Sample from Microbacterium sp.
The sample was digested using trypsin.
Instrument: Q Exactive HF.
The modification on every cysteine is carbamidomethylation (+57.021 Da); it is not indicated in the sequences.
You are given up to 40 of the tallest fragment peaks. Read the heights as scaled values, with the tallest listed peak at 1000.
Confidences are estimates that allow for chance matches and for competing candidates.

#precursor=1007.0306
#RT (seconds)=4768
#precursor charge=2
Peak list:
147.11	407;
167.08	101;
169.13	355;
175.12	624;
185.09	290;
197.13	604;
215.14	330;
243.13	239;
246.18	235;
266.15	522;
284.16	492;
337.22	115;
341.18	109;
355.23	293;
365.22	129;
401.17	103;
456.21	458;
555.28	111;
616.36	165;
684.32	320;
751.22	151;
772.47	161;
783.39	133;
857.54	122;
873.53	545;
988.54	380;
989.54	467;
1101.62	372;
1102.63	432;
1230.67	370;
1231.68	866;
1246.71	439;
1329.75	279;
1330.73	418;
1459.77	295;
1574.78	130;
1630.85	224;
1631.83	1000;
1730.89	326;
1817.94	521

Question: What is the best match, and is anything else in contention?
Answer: VPSVGDEVELDTGTLQVVR
Estimated confidence: 0.99
Lower-ranked matches: n/a

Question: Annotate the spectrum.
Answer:
y_1 175.12
y_7 772.47
y_8 873.53
y_9 988.54
y_10 1101.62
y_11 1230.67
y_12 1329.75
y_15 1630.85
b_2 197.13
b_3 284.16
b_6 555.28
b_7 684.32
b_8 783.39
b_3-H2O 266.15
b_4-H2O 365.22
a_2 169.13
PS-H2O internal 167.08
PS internal 185.09
TL internal 215.14
EL internal 243.13
PSVG internal 341.18
VGDE internal 401.17
PSVGD internal 456.21
y_9 M+1 989.54
y_10 M+1 1102.63

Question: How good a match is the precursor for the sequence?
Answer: The computed m/z is 1007.0286; the error is therefore +2.0 ppm.

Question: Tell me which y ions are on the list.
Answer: y1, y7, y8, y9, y10, y11, y12 and y15.

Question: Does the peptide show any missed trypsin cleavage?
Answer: None.

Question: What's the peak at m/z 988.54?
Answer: Ion y_9 is the peak at m/z 988.54: the last 9 residues (DTGTLQVVR), charge 1+.